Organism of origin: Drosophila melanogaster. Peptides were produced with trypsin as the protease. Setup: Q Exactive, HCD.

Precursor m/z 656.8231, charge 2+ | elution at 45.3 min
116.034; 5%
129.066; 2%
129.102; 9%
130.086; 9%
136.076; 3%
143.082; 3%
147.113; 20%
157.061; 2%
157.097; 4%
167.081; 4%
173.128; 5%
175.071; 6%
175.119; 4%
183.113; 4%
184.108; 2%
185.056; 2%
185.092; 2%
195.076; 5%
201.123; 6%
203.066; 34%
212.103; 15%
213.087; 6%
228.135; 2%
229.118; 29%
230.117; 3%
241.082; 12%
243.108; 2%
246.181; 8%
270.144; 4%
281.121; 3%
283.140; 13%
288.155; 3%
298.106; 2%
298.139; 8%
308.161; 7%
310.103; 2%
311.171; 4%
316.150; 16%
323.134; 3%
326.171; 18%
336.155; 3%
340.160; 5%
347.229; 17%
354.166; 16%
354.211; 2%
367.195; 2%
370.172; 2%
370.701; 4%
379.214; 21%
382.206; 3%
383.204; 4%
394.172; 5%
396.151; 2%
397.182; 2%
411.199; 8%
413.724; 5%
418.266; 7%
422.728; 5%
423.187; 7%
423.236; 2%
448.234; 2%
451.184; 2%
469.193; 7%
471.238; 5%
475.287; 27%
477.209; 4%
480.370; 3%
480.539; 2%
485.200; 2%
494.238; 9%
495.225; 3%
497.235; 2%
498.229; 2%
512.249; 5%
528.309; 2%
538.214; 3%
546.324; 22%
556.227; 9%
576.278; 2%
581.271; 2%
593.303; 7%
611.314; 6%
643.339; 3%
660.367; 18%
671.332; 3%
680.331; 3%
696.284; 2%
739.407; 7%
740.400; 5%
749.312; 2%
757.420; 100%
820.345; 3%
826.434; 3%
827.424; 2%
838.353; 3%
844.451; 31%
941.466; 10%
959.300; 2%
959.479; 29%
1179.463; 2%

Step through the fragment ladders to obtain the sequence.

In neutral form, the 2+ precursor at m/z 656.8231 has a mass of 1311.632 Da.

Start at 19.018 (water plus a proton) and follow the y series from the C-terminus:
y1 147.113: +128.095 = K
y2 246.181: +99.068 = V
y3 347.229: +101.048 = T
y4 418.266: +71.037 = A
y5 475.287: +57.021 = G
y6 546.324: +71.037 = A
y7 660.367: +114.043 = N
y8 757.420: +97.053 = P
y9 844.451: +87.031 = S
y10 959.479: +115.028 = D
Going from the last y ion to the whole peptide (MH+): 353.16 = an unresolved gap

For the b series, read from the N-terminus and start from a proton (1.007):
b2 241.082: +240.075 = a gap that may be C + H (this step gives no order)
b3 354.166: +113.084 = L/I
b4 469.193: +115.027 = D
b5 556.227: +87.034 = S
b? 838.353: +282.126 = an unresolved gap

Reading, N- to C-terminus: [240.075]LDSPNAGATVK (unresolved stretches are given as masses). Each L may be isoleucine.

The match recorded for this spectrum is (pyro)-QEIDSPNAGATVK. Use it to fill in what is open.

(pyro)-QE weighs 240.075, for the gap of 240.075.
Calculated mass 1311.631 Da; observed 1311.632 Da.

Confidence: very strong, 99%
Marked peaks:
129.066  int(AG)
129.102  y1-H2O
130.086  y1-NH3
147.113  y1
157.097  int(SP-CO)
167.081  int(SP-H2O)
173.128  int(TV-CO)
175.071  int(DS-CO)
183.113  int(TV-H2O)
184.108  int(PN-CO)
185.056  int(DS-H2O)
185.092  int(SP)
201.123  int(TV)
203.066  int(DS)
212.103  int(PN)
213.087  a2
229.118  int(ID)
241.082  b2
243.108  int(NAG)
246.181  y2
283.140  int(PNA)
298.139  int(IDS-H2O)
316.150  int(IDS)
326.171  a3
336.155  b3-H2O
340.160  int(PNAG)
347.229  y3
354.166  b3
370.172  int(SPNA)
370.701  y8-NH3 2+
379.214  y8 2+
411.199  int(PNAGA)
413.724  y9-H2O 2+
418.266  y4
422.728  y9 2+
451.184  b4-H2O
469.193  b4
471.238  y10-H2O 2+
475.287  y5
512.249  int(PNAGAT)
528.309  y6-H2O
538.214  b5-H2O
546.324  y6
556.227  b5
643.339  y7-NH3
660.367  y7
739.407  y8-H2O
740.400  y8-NH3
749.312  b7-H2O
757.420  y8
820.345  b8-H2O
826.434  y9-H2O
827.424  y9-NH3
838.353  b8
844.451  y9
941.466  y10-H2O
959.479  y10